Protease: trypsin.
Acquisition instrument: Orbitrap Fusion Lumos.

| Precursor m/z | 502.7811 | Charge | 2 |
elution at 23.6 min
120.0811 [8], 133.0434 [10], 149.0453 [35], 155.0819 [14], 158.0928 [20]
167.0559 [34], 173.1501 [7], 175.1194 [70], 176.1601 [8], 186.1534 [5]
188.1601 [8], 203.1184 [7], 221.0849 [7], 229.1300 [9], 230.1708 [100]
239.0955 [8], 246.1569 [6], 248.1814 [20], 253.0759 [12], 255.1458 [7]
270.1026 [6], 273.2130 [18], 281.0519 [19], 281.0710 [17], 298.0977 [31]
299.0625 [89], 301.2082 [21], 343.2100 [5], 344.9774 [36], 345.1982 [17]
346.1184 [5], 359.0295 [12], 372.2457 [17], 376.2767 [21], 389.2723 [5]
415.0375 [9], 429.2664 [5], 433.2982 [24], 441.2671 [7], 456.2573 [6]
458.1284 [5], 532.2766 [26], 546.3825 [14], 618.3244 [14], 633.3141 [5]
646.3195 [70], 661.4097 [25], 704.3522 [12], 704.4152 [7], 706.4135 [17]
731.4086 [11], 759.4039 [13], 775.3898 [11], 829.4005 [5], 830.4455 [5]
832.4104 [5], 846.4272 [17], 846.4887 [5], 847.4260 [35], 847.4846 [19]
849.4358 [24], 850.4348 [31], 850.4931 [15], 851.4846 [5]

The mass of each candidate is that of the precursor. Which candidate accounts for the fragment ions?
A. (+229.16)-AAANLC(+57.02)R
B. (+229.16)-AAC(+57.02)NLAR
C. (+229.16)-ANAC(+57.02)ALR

(+229.16)-AAC(+57.02)NLAR, listed as B. Ion matches (b and y): 6 for A, 10 for B and 5 for C.

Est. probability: 99%
What each peak is: {"175.1194": "y1", "246.1569": "y2", "633.3141": "y5", "704.3522": "y6", "301.2082": "b1", "372.2457": "b2", "532.2766": "b3", "646.3195": "b4", "759.4039": "b5", "830.4455": "b6", "158.0928": "y1-NH3", "229.1300": "y2-NH3", "456.2573": "y4-NH3", "273.2130": "a1", "618.3244": "a4", "731.4086": "a5", "346.1184": "AC(+57.02)N internal", "133.0434": "Imm-C(cam)", "230.1708": "tag ion"}